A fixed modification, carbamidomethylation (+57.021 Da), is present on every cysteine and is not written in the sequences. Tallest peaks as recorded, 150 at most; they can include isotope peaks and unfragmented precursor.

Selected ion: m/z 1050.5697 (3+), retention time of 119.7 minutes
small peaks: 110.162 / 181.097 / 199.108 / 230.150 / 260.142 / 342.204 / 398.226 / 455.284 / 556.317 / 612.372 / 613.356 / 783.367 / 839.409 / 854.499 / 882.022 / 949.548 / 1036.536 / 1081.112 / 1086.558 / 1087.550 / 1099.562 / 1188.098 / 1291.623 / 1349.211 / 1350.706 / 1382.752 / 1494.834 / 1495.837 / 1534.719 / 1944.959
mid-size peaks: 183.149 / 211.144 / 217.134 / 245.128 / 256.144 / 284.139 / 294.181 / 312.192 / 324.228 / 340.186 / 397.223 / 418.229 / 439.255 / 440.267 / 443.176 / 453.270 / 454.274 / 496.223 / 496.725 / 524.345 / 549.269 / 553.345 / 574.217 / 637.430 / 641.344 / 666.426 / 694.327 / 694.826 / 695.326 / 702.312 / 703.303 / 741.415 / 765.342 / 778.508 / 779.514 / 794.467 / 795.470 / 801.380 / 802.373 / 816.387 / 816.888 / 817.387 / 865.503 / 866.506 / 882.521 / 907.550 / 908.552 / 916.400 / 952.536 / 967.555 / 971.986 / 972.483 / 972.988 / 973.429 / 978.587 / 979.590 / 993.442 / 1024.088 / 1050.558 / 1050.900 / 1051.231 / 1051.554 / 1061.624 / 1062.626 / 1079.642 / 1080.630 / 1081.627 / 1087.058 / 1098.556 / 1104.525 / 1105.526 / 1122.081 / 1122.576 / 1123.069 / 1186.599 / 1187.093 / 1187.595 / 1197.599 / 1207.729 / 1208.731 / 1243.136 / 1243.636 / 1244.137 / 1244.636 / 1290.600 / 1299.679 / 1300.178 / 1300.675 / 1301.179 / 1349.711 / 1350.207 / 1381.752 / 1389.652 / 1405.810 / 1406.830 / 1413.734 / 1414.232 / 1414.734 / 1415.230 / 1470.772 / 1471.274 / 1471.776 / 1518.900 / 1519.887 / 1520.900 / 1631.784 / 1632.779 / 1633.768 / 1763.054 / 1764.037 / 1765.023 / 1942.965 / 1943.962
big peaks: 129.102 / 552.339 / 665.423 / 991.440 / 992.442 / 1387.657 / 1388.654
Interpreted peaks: 418.229 y4, 549.269 y5 +M, 765.342 y7 +TD, 991.440 y9 +PE, 496.223 y9(2+), 1104.525 y10 +L, 1290.600 y11 +W, 1387.657 y12 +P, 694.327 y12(2+), 1534.719 y13 +F, 1631.784 y14 +P, 816.387 y14(2+), 1942.965 y17 +PTL, 971.986 y17(2+), 1086.558 y19(2+) +TK, 1122.081 y20(2+) +A, 1186.599 y21(2+) +E, 1243.136 y22(2+) +L, 1299.679 y23(2+) +L, 1349.211 y24(2+) +V, 1413.734 y25(2+) +E, 211.144 b2 +IP, 324.228 b3 +I, 453.270 b4 +E, 552.339 b5 +V, 665.423 b6 +L, 778.508 b7 +L, 907.550 b8 +E, 978.587 b9 +A, 1079.642 b10 +T, 1207.729 b11 +K, 1518.900 b14 +PTL, 882.022 b16(2+) +PF, 973.429 y9-18, 1061.624 b10-18, 183.149 a2, 524.345 a5, 637.430 a6, 181.097 PT-18 internal, 199.108 PT internal, 217.134 PF-28 internal, 230.150 TK internal, 245.128 PF internal, 256.144 PW-28 internal, 260.142 MK internal, 284.139 PW internal, 294.181 PTL-18 internal, 312.192 PTL internal, 340.186 PIE internal, 342.204 IEV internal, 397.223 PWL internal, 439.255 PIEV internal, 443.176 PETD internal, 455.284 IEVL internal, 556.317 PTLPF internal, 574.217 PETDM internal, 641.344 PFPWL internal, 702.312 PETDMK internal, 398.226 PWL internal M+1, 454.274 b4 M+1, 496.725 y9(2+) M+1, 553.345 b5 M+1, 666.426 b6 M+1, 694.826 y12(2+) M+1, 695.326 y12(2+) M+2, 779.514 b7 M+1, 816.888 y14(2+) M+1, 817.387 y14(2+) M+2, 882.521 b16(2+) M+1, 908.552 b8 M+1, 972.483 y17(2+) M+1, 972.988 y17(2+) M+2, 979.590 b9 M+1, 992.442 y9 M+1, 993.442 y9 M+2, 1062.626 b10-18 M+1, 1087.058 y19(2+) M+1, 1087.550 y19(2+) M+2, 1105.526 y10 M+1, 1122.576 y20(2+) M+1, 1123.069 y20(2+) M+2, 1187.093 y21(2+) M+1, 1187.595 y21(2+) M+2, 1188.098 y21(2+) M+3, 1208.731 b11 M+1, 1243.636 y22(2+) M+1, 1244.137 y22(2+) M+2, 1244.636 y22(2+) M+3, 1300.178 y23(2+) M+1, 1300.675 y23(2+) M+2, 1301.179 y23(2+) M+3, 1349.711 y24(2+) M+1, 1350.207 y24(2+) M+2, 1350.706 y24(2+) M+3, 1388.654 y12 M+1, 1389.652 y12 M+2, 1414.232 y25(2+) M+1, 1414.734 y25(2+) M+2, 1415.230 y25(2+) M+3, 1632.779 y14 M+1, 1943.962 y17 M+1, 1944.959 y17 M+2
Candidate: IPIEVLLEATKPTLPFPWLPETDMKVDG, 98%
Molecular formula: C148H233N31O42S | Theoretical neutral mass: 3148.6770 Da | Precursor mass error: +3.3 ppm | Cleavages seen: 19 of 27 | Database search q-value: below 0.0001 | Residues the ladder does not order: I1-P2, P12-L14, P20-E21, T22-D23, K25-G28

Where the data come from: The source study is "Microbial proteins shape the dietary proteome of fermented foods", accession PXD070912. Proteins were cut into peptides with trypsin. Data were collected with HCD fragmentation on Orbitrap Exploris 480.